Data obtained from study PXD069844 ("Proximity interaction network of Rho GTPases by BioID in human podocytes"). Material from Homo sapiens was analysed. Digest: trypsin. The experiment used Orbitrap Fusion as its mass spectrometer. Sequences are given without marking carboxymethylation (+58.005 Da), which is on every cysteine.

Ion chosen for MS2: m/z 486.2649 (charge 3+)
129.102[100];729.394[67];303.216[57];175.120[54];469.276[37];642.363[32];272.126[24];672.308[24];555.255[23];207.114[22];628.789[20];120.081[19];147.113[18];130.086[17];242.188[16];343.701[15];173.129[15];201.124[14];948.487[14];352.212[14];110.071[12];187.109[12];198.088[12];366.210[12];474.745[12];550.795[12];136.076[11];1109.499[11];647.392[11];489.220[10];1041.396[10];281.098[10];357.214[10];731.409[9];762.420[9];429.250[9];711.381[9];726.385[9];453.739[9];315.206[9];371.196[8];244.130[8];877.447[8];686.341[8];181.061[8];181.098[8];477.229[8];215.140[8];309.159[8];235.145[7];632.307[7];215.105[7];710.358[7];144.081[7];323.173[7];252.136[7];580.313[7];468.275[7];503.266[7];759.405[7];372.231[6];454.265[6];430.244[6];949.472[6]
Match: KVEPPT[Dehydrated]PQEPGPAK (confidence 0.85); or another sequence or form (confidence 0.15)
Modifications: dehydration on T6
Molecular formula: C66H105N17O20
Calculated monoisotopic mass: 1455.7722 Da
Precursor mass error: +0.5 ppm
Explained intensity: 29%
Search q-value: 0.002
Protein: Myosin phosphatase Rho-interacting protein (MPRIP, Q6WCQ1)
Protein's organism: Homo sapiens
Neutral mass: 1455.773 Da
Residues whose order the peaks leave open: K1-E3, T6-P7, P12-A13
Annotated peaks: {"y1": 147.11, "y3": 315.21, "y4": 372.23, "y5": 469.28, "y5++": 235.15, "y7": 726.39, "y9++": 453.74, "y11++": 550.80, "b3": 357.21, "b4": 454.27, "b7": 731.41, "b7++": 366.21, "b8++": 430.24, "y1-H2O": 129.10, "y1-NH3": 130.09, "y2-NH3": 201.12, "y6-H2O": 580.31}